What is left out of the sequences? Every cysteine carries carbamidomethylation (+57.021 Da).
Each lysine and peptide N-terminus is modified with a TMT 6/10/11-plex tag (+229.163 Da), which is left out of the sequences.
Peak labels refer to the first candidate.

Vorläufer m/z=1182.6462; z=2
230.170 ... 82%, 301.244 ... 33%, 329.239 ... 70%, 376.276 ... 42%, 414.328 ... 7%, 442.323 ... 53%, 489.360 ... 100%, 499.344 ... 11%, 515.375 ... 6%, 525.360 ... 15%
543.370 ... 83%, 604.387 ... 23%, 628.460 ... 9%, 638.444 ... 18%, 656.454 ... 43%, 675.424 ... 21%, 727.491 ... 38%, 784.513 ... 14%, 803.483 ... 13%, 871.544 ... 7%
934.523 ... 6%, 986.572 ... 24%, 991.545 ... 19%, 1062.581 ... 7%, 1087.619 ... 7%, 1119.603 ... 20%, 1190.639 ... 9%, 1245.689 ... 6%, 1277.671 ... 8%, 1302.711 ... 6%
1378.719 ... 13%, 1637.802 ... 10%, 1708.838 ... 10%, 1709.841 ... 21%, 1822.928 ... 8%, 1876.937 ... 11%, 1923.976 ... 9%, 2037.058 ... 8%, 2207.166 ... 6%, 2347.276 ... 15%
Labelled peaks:
376.276,y1
489.360,y2
604.387,y3
675.424,y4
803.483,y5
934.523,y6
991.545,y7
1062.581,y8
1119.603,y9
1190.639,y10
1277.671,y11
1378.719,y12
1637.802,y15
1708.838,y16
329.239,b1
442.323,b2
543.370,b3
656.454,b4
727.491,b5
784.513,b6
871.544,b7
986.572,b8
1087.619,b9
1245.689,b11
1302.711,b12
525.360,b3-H2O
638.444,b4-H2O
301.244,a1
414.328,a2
515.375,a3
628.460,a4
230.170,cleaved tag
1709.841,y16 13C
Assignment: VLTIAGSDTSAGAGMQADLK
Chance of being right: 99%
Formula: C95[13C]8H176N24[15N]2O34S
Calculated monoisotopic mass: 2363.2772 Da
Error: +0.3 ppm
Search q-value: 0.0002
Order not shown by the fragments: none

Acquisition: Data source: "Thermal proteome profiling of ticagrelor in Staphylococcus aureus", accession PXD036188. Organism(s): Staphylococcus aureus. Recorded for this sample: tmt mix: ticagrelor doses and temperatures (2D thermal proteome profiling). Protein cleavage by trypsin. Mass spectrometer: Q Exactive.